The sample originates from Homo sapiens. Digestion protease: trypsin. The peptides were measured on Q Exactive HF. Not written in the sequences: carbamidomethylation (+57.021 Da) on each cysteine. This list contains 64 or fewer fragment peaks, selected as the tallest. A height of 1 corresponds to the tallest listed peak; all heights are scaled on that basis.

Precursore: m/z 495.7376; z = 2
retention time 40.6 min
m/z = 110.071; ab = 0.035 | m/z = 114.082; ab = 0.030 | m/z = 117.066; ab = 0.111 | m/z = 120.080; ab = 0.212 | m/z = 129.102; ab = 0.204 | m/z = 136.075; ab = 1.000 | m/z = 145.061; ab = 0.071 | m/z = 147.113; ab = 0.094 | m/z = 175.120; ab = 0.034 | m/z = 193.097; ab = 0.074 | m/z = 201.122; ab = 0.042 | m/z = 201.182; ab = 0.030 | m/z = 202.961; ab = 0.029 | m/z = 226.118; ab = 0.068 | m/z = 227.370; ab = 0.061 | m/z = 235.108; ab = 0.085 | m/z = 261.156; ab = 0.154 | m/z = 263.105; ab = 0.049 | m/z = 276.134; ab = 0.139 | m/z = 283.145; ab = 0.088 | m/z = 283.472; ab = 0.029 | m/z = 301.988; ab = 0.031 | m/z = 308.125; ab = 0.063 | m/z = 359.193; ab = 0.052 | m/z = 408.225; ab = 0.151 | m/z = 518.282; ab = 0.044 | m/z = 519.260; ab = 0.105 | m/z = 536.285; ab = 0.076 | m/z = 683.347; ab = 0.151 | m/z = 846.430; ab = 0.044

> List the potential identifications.
SGYFQFNK
How sure: confident, 99%

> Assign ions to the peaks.
117.066 is a2; 120.080 is imm F; 129.102 is y1-H2O; 136.075 is imm Y; 145.061 is b2; 147.113 is y1; 261.156 is y2; 276.134 is int(FQ); 308.125 is b3; 408.225 is y3; 519.260 is y4-NH3; 536.285 is y4; 683.347 is y5

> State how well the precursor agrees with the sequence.
Calculated m/z 495.7376 implies an error of 0.0 ppm.

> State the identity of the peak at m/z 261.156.
m/z: 261.156 | Ion: y2 | Description: the last 2 residues (NK), charge 1+